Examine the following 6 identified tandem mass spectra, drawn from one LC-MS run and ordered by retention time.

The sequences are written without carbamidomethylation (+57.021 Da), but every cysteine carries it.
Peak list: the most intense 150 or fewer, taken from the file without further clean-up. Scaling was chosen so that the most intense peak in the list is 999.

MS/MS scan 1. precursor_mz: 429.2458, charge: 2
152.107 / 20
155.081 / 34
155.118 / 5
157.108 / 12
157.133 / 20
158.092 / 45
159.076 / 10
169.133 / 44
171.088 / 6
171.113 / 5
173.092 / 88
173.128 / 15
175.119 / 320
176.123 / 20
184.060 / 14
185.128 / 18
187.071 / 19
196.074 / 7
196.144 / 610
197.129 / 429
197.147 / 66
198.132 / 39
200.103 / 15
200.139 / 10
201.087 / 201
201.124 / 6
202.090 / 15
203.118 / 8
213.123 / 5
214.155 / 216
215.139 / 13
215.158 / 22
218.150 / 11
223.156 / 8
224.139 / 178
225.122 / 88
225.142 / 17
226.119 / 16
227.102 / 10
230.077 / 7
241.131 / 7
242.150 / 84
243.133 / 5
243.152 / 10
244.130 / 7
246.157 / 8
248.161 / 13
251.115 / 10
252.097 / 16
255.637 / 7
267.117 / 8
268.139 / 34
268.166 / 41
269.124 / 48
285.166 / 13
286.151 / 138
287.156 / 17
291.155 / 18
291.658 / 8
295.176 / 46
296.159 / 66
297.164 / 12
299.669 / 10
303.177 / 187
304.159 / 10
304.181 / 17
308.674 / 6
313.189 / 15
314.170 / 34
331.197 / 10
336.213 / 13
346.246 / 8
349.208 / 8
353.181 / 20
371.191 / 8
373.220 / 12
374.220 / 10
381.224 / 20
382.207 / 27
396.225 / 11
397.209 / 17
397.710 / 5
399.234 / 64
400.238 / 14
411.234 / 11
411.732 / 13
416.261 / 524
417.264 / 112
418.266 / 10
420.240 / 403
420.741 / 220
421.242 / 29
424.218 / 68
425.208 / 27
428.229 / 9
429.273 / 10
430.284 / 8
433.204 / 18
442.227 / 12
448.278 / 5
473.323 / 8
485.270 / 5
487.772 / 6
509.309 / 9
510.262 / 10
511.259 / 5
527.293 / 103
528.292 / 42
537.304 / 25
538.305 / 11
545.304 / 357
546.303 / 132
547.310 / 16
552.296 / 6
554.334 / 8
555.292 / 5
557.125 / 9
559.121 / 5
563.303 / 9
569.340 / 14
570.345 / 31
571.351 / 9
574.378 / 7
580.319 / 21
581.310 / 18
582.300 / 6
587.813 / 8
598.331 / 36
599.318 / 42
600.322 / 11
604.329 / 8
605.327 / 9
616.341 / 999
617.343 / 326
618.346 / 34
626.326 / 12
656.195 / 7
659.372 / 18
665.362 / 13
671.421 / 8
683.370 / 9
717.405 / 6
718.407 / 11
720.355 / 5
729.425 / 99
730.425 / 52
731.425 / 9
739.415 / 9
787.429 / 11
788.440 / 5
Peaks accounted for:
175.119 y1+ +R
303.177 y2+ +Q
416.261 y3+ +L
545.304 y4+ +E
616.341 y5+ +A
308.674 y5++
729.425 y6+ +L
242.150 b2+ +QL
313.189 b3+ +A
442.227 b4+ +E
683.370 b6+ +LQ
157.108 y1-H2O+
158.092 y1-NH3+
285.166 y2-H2O+
286.151 y2-NH3+
399.234 y3-NH3+
527.293 y4-H2O+
598.331 y5-H2O+
599.318 y5-NH3+
299.669 y5-H2O++
224.139 b2-H2O+
225.122 b2-NH3+
295.176 b3-H2O+
296.159 b3-NH3+
424.218 b4-H2O+
537.304 b5-H2O+
665.362 b6-H2O+
214.155 a2+
420.240 p-H2O++
157.133 LA-CO internal
173.092 AE-CO internal
185.128 LA internal
201.087 AE internal
215.139 EL-CO internal
243.133 EL internal
314.170 LAE internal
353.181 ELQ-H2O internal
371.191 ELQ internal
176.123 y1+ isotope
202.090 AE internal isotope
215.158 a2+ isotope
225.142 b2-H2O+ isotope
243.152 b2+ isotope
287.156 y2-NH3+ isotope
297.164 b3-NH3+ isotope
304.181 y2+ isotope
400.238 y3-NH3+ isotope
417.264 y3+ isotope
418.266 y3+ 2nd isotope
420.741 p-H2O++ isotope
421.242 p-H2O++ 2nd isotope
528.292 y4-H2O+ isotope
538.305 b5-H2O+ isotope
546.303 y4+ isotope
547.310 y4+ 2nd isotope
600.322 y5-NH3+ isotope
617.343 y5+ isotope
618.346 y5+ 2nd isotope
730.425 y6+ isotope
731.425 y6+ 2nd isotope
Interpretation: QLAELQR
Match confidence: confident, 99%
Also possible: none
Calculated mass: 856.4767 Da
Matched intensity: 72%
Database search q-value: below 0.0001

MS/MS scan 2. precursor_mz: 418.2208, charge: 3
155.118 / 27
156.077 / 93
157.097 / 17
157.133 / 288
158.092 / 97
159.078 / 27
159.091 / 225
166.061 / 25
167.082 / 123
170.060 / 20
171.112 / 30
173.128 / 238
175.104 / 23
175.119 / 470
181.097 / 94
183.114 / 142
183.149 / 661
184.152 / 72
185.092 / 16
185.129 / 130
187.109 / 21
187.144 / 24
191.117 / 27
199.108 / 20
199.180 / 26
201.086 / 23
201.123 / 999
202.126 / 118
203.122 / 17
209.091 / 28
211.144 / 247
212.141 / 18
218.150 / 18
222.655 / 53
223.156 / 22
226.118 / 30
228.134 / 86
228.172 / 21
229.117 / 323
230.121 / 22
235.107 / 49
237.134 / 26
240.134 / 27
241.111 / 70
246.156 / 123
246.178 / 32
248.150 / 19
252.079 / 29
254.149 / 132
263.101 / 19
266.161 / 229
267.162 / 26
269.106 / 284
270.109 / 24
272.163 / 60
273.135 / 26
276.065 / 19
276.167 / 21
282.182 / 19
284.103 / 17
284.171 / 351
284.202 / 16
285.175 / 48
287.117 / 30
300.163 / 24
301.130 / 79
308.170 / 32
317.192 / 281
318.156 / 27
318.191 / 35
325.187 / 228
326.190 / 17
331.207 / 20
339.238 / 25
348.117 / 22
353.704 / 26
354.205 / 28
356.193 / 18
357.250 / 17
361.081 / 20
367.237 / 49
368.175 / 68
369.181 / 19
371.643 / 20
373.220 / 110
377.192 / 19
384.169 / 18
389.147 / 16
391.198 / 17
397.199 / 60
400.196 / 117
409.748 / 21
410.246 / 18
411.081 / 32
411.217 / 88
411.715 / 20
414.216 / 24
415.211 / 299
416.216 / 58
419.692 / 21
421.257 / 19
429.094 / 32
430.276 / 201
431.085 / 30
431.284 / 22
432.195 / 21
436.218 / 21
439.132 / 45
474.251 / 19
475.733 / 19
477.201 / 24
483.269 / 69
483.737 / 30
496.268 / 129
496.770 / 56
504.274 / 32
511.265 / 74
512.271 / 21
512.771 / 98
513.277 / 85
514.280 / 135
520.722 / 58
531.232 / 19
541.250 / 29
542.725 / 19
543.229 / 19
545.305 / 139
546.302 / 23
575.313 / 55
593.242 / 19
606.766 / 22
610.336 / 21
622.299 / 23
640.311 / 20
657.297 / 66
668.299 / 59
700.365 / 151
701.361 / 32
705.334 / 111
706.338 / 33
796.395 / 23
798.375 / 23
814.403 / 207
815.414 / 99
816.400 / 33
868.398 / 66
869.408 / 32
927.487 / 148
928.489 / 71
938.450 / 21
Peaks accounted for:
284.171 y2+ +HK
415.211 y3+ +M
514.280 y4+ +V
700.365 y5+ +W
814.403 y6+ +N
927.487 y7+ +L
512.771 y8++ +P
229.117 b2+ +VE
266.161 y2-H2O+
397.199 y3-H2O+
496.268 y4-H2O+
201.123 a2+
325.187 PLN internal
368.175 VMH internal
400.196 NWV internal
414.216 LNW internal
511.265 PLNW internal
513.277 LNWV internal
610.336 PLNWV internal
159.091 immonium W
202.126 a2+ isotope
230.121 b2+ isotope
267.162 y2-H2O+ isotope
285.175 y2+ isotope
326.190 PLN internal isotope
369.181 VMH internal isotope
416.216 y3+ isotope
512.271 PLNW internal isotope
928.489 y7+ isotope
Interpretation: VEPLNWVMHK
Match confidence: confident, 99%
Also possible: none
Calculated mass: 1251.6434 Da
Matched intensity: 38%
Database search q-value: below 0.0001

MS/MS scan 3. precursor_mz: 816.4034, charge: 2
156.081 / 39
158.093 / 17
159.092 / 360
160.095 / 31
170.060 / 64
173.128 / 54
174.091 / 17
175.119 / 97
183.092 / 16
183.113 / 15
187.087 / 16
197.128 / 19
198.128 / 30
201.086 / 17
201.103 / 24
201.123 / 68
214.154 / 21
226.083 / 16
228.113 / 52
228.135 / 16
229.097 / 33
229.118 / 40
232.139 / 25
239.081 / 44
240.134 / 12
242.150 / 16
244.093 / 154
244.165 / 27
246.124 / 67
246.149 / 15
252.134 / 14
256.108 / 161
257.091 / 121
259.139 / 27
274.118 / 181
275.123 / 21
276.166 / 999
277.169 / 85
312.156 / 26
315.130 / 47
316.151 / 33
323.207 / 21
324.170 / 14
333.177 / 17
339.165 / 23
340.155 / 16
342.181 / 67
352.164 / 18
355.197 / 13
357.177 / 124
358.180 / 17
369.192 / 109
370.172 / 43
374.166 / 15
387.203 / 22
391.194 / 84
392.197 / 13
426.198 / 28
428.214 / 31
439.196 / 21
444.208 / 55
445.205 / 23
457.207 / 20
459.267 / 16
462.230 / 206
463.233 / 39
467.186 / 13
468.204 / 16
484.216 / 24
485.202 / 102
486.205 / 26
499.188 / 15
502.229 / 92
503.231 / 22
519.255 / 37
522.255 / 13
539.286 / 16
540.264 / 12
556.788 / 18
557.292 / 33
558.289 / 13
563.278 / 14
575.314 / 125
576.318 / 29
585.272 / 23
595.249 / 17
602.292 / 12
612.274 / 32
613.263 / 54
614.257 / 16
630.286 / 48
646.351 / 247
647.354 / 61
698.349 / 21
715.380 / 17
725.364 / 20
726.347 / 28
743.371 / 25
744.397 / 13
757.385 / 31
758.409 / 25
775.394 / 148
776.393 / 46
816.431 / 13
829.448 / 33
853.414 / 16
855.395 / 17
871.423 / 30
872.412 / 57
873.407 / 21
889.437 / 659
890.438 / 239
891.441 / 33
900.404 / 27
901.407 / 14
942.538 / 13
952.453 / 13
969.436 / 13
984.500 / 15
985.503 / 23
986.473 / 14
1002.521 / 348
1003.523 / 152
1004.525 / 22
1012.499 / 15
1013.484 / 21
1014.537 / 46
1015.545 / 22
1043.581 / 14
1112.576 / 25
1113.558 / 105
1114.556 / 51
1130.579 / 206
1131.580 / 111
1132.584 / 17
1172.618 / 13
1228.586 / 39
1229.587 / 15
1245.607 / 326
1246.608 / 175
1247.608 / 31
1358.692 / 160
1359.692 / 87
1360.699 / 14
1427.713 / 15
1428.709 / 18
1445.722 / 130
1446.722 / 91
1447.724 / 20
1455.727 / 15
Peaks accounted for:
175.119 y1+ +R
276.166 y2+ +T
391.194 y3+ +D
462.230 y4+ +A
575.314 y5+ +I
646.351 y6+ +A
775.394 y7+ +E
889.437 y8+ +N
1002.521 y9+ +I
1130.579 y10+ +Q
1245.607 y11+ +D
1358.692 y12+ +L
1445.722 y13+ +S
274.118 b2+ +WS
387.203 b3+ +L
502.229 b4+ +D
630.286 b5+ +Q
743.371 b6+ +I
158.093 y1-NH3+
259.139 y2-NH3+
374.166 y3-NH3+
445.205 y4-NH3+
757.385 y7-H2O+
871.423 y8-H2O+
872.412 y8-NH3+
985.503 y9-NH3+
1112.576 y10-H2O+
1113.558 y10-NH3+
556.788 y10-H2O++
1228.586 y11-NH3+
1427.713 y13-H2O+
256.108 b2-H2O+
369.192 b3-H2O+
484.216 b4-H2O+
612.274 b5-H2O+
613.263 b5-NH3+
725.364 b6-H2O+
726.347 b6-NH3+
969.436 b8-NH3+
246.124 a2+
602.292 a5+
715.380 a6+
173.128 SL-CO internal
183.113 SL-H2O internal
201.086 EA internal
201.123 SL internal
214.154 QI-CO internal
228.135 IN internal
229.118 LD internal
242.150 QI internal
244.093 DQ internal
315.130 NEA internal
316.151 SLD internal
357.177 LDQ internal
428.214 INEA internal
444.208 SLDQ internal
159.092 immonium W
160.095 immonium W isotope
275.123 b2+ isotope
277.169 y2+ isotope
358.180 LDQ internal isotope
392.197 y3+ isotope
463.233 y4+ isotope
503.231 b4+ isotope
576.318 y5+ isotope
647.354 y6+ isotope
776.393 y7+ isotope
890.438 y8+ isotope
891.441 y8+ 2nd isotope
1003.523 y9+ isotope
1004.525 y9+ 2nd isotope
1114.556 y10-NH3+ isotope
1131.580 y10+ isotope
1132.584 y10+ 2nd isotope
1229.587 y11-NH3+ isotope
1246.608 y11+ isotope
1247.608 y11+ 2nd isotope
1359.692 y12+ isotope
1360.699 y12+ 2nd isotope
1428.709 y13-H2O+ isotope
1446.722 y13+ isotope
1447.724 y13+ 2nd isotope
Interpretation: WSLDQINEAIADTR
Match confidence: confident, 99%
Also possible: none
Calculated mass: 1630.7951 Da
Matched intensity: 82%
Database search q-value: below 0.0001

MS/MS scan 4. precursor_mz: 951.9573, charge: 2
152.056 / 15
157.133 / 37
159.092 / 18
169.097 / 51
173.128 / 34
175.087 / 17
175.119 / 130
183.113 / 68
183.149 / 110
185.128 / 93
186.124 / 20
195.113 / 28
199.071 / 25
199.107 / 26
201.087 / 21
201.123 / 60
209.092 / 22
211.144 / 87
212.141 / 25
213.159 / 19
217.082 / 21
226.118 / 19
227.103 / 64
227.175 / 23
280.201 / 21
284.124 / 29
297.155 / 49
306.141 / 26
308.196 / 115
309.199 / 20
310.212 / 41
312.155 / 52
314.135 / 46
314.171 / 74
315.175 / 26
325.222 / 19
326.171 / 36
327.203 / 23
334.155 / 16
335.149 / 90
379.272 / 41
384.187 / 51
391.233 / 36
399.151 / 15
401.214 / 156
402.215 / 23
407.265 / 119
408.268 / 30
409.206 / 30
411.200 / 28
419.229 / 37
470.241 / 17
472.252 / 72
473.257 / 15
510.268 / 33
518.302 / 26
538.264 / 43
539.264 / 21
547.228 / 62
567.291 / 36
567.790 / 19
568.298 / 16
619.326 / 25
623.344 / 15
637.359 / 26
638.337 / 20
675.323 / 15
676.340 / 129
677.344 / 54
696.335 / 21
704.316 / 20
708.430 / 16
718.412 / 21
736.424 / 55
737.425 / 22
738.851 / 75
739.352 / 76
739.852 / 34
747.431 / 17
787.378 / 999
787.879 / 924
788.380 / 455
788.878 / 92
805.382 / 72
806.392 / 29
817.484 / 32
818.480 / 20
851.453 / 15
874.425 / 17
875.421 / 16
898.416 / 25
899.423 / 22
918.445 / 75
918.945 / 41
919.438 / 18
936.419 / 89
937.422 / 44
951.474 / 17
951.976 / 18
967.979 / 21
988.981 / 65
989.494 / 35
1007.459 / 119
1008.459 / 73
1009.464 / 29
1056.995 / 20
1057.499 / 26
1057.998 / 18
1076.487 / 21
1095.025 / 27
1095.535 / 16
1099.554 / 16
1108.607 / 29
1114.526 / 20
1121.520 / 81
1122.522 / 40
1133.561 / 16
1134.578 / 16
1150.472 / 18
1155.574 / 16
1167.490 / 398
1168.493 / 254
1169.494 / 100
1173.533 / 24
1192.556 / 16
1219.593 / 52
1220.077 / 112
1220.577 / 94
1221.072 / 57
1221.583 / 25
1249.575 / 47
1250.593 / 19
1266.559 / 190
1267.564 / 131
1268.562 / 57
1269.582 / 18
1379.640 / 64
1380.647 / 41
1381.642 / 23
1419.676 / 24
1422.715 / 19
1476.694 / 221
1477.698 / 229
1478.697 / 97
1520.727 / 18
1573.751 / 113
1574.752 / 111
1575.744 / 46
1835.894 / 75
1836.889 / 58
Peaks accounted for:
175.119 y1+ +R
401.214 y3+ +PE
472.252 y4+ +A
676.340 y6+ +GF
805.382 y7+ +E
936.419 y8+ +M
1007.459 y9+ +A
1167.490 y10+ +C
1266.559 y11+ +V
1379.640 y12+ +L
1476.694 y13+ +P
738.851 y13++
1573.751 y14+ +P
787.378 y14++
201.123 b2+ +LS
637.359 b6+
736.424 b7+ +V
384.187 y3-NH3+
1150.472 y10-NH3+
183.113 b2-H2O+
312.155 b3-H2O+
409.206 b4-H2O+
718.412 b7-H2O+
173.128 a2+
708.430 a7+
169.097 AP internal
183.149 PL-CO internal
195.113 PP internal
199.071 SE-H2O internal
199.107 EP-CO internal
209.092 EP-H2O internal
211.144 PL internal
213.159 LV internal
217.082 SE internal
227.103 EP internal
308.196 PPL internal
310.212 PLV internal
314.135 SEP internal
407.265 PPLV internal
470.241 PLVC internal
567.291 PPLVC internal
638.337 PPLVCA internal
309.199 PPL internal isotope
402.215 y3+ isotope
408.268 PPLV internal isotope
473.257 y4+ isotope
568.298 PPLVC internal isotope
677.344 y6+ isotope
737.425 b7+ isotope
739.352 y13++ isotope
739.852 y13++ 2nd isotope
787.879 y14++ isotope
788.380 y14++ 2nd isotope
788.878 y14++ 3rd isotope
806.392 y7+ isotope
937.422 y8+ isotope
1008.459 y9+ isotope
1009.464 y9+ 2nd isotope
1168.493 y10+ isotope
1169.494 y10+ 2nd isotope
1267.564 y11+ isotope
1268.562 y11+ 2nd isotope
1380.647 y12+ isotope
1381.642 y12+ 2nd isotope
1477.698 y13+ isotope
1478.697 y13+ 2nd isotope
1574.752 y14+ isotope
1575.744 y14+ 2nd isotope
Interpretation: LSEPPLVCAMEGFAPER
Match confidence: confident, 99%
Also possible: none
Calculated mass: 1901.9016 Da
Matched intensity: 73%
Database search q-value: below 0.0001
Looks chimeric with: ADPAQNVILVPAFTGLGAPYWKPDCR/3 at m/z 952.82, with b3+ 284.124, y2+ 335.149, y4+ 547.228, y5+ 675.323, b7+ 696.335, y8+ 1121.520, y9+ 1192.556, y10+ 1249.575, y12+ 1419.676, y13+ 1520.727, y16+ 1835.894

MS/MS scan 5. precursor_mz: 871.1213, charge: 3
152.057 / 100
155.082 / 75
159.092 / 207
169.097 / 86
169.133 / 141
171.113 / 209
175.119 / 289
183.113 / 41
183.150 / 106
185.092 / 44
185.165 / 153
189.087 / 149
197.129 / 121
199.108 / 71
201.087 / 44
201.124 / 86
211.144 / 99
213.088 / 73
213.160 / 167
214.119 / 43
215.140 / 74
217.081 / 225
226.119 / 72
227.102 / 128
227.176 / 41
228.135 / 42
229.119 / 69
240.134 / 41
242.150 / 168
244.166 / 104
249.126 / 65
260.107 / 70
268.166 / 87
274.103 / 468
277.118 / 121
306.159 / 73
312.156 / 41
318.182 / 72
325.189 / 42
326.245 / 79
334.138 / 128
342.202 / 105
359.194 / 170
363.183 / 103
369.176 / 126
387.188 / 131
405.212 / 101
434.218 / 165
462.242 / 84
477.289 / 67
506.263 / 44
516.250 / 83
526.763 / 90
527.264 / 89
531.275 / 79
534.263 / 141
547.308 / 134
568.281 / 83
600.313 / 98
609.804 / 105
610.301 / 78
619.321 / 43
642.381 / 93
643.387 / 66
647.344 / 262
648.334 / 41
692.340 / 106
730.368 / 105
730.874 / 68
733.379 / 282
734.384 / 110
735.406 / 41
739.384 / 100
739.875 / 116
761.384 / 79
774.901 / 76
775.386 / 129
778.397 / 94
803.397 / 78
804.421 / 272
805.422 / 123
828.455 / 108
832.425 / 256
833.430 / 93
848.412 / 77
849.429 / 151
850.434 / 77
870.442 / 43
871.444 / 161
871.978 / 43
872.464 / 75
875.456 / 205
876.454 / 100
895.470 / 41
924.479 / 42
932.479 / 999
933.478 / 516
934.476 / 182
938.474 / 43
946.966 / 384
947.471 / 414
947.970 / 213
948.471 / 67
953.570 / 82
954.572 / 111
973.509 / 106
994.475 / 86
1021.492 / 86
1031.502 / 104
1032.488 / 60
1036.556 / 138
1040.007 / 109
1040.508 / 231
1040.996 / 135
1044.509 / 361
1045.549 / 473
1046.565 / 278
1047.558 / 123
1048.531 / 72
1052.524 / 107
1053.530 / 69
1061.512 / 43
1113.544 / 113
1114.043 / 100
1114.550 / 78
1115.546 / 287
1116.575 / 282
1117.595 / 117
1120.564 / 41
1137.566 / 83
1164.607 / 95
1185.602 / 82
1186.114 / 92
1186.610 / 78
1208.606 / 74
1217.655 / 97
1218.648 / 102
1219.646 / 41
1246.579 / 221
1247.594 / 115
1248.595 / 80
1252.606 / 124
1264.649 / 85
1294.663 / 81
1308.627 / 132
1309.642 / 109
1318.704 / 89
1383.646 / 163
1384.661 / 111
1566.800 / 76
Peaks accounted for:
175.119 y1+ +R
306.159 y2+ +M
363.183 y3+ +G
434.218 y4+ +A
547.308 y5+ +L
733.379 y6+ +W
804.421 y7+ +A
875.456 y8+ +A
932.479 y9+ +G
1045.549 y10+ +L
1217.655 y12+ +TA
1318.704 y13+ +T
1185.602 y22++
833.430 y24+++ +GA
171.113 b2+ +LG
242.150 b3+ +A
1036.556 b10+
1164.607 b11+ +Q
647.344 b12++ +E
1566.800 b15+ +TTA
600.313 y12-H2O++
739.384 b14-H2O++
739.875 b14-NH3++
774.901 b15-H2O++
775.386 b15-NH3++
895.470 b18-H2O++
1116.575 b22-NH3++
226.119 GAP internal
260.107 AGM internal
268.166 APV internal
312.156 PVD internal
325.189 GAPV internal
159.092 immonium W
734.384 y6+ isotope
805.422 y7+ isotope
876.454 y8+ isotope
933.478 y9+ isotope
934.476 y9+ 2nd isotope
1186.114 y22++ isotope
1186.610 y22++ 2nd isotope
1218.648 y12+ isotope
1219.646 y12+ 2nd isotope
Interpretation: LGAPVDRPVMQETTALGAAWLAGMR
Match confidence: confident, 99%
Also possible: none
Calculated mass: 2610.3410 Da
Matched intensity: 37%
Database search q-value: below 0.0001
Looks chimeric with: SEGLFWPLEGLHMAPDGQIGTSNR/3 at m/z 871.42, with b2+ 217.081, b3+ 274.103, b4+ 387.188, y5+ 534.263, y8+ 832.425, y10+ 1044.509, y11+ 1115.546, y12+ 1246.579, y13+ 1383.646

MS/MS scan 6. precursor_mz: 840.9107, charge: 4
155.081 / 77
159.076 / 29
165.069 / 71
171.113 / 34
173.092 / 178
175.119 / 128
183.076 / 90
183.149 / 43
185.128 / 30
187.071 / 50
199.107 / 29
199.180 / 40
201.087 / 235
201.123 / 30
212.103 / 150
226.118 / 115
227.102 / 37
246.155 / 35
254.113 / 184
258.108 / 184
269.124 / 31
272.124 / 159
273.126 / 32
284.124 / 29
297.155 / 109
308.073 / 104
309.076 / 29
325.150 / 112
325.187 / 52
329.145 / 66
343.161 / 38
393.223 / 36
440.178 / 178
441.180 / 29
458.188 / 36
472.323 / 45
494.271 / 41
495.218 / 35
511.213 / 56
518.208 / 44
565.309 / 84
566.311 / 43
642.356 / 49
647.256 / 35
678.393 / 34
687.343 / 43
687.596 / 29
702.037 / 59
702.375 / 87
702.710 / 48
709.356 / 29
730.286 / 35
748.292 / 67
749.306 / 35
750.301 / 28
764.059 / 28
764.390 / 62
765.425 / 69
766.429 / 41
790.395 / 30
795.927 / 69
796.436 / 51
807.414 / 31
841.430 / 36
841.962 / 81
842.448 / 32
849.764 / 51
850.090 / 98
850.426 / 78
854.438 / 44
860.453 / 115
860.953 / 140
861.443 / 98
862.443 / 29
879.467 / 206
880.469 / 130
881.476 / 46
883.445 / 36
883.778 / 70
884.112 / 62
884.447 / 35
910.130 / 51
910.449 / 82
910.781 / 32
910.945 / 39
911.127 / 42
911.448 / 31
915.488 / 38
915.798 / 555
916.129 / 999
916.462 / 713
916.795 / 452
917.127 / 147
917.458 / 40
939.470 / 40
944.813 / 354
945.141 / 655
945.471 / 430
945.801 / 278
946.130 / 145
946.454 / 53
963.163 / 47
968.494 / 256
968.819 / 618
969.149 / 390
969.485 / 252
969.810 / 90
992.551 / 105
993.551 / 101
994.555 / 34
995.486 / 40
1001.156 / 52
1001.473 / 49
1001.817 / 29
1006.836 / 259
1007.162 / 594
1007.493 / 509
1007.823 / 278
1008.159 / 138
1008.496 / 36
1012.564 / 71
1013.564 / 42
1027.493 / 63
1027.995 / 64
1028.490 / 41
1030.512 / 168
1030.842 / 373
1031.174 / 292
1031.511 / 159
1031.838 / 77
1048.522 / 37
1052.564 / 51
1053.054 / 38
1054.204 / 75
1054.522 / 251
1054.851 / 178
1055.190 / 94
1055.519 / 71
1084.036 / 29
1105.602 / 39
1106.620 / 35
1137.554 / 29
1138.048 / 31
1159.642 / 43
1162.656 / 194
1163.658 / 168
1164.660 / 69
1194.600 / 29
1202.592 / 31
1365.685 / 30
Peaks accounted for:
175.119 y1+ +R
246.155 y2+ +A
472.323 y4+ +LL
915.488 y8+
1012.564 y9+ +P
1159.642 y10+ +F
795.927 y14++
860.453 y15++ +E
1052.564 y18++ +RID
702.037 y18+++
764.059 y20+++ +AD
849.764 y23+++ +GAE
883.445 y24+++ +T
915.798 y25+++ +P
944.813 y26+++ +S
968.494 y27+++ +A
1006.836 y28+++ +D
1030.512 y29+++ +A
1054.204 y30+++ +A
201.087 b2+ +EA
272.124 b3+ +A
343.161 b4+ +A
458.188 b5+ +D
1001.473 b29+++
183.076 b2-H2O+
254.113 b3-H2O+
325.150 b4-H2O+
440.178 b5-H2O+
511.213 b6-H2O+
173.092 a2+
258.108 AAD internal
329.145 AAAD internal
273.126 b3+ isotope
441.180 b5-H2O+ isotope
702.375 y18+++ isotope
702.710 y18+++ 2nd isotope
764.390 y20+++ isotope
860.953 y15++ isotope
883.778 y24+++ isotope
884.112 y24+++ 2nd isotope
884.447 y24+++ 3rd isotope
916.129 y25+++ isotope
916.462 y25+++ 2nd isotope
916.795 y25+++ 3rd isotope
945.141 y26+++ isotope
945.471 y26+++ 2nd isotope
945.801 y26+++ 3rd isotope
1001.817 b29+++ isotope
1007.162 y28+++ isotope
1007.493 y28+++ 2nd isotope
1007.823 y28+++ 3rd isotope
1013.564 y9+ isotope
1030.842 y29+++ isotope
1031.174 y29+++ 2nd isotope
1031.511 y29+++ 3rd isotope
Interpretation: EAAADASPTGAEADRIDEFAGRFPGWAELLAR
Match confidence: confident, 99%
Also possible: none
Calculated mass: 3359.6171 Da
Matched intensity: 60%
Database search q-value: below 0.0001
Looks chimeric with: M[+15.9949]CPIETPEGPNIGLINSLATFAR/3 at m/z 839.75, with b2+ 308.073, y3+ 393.223, y4+ 494.271, b4+ 518.208, y5+ 565.309, b5+ 647.256, y6+ 678.393, y7+ 765.425, y8+ 879.467, y9+ 992.551, y11+ 1162.656

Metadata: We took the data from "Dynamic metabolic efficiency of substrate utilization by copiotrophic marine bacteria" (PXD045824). Organisms in this study: Alteromonas macleodii and Ruegeria pomeroyi DSS-3. Experimental condition: strain: DSS-3; material: cells; medium: glucose + acetate. The protein sample was treated with trypsin for digestion. The peptides were measured on Orbitrap Fusion.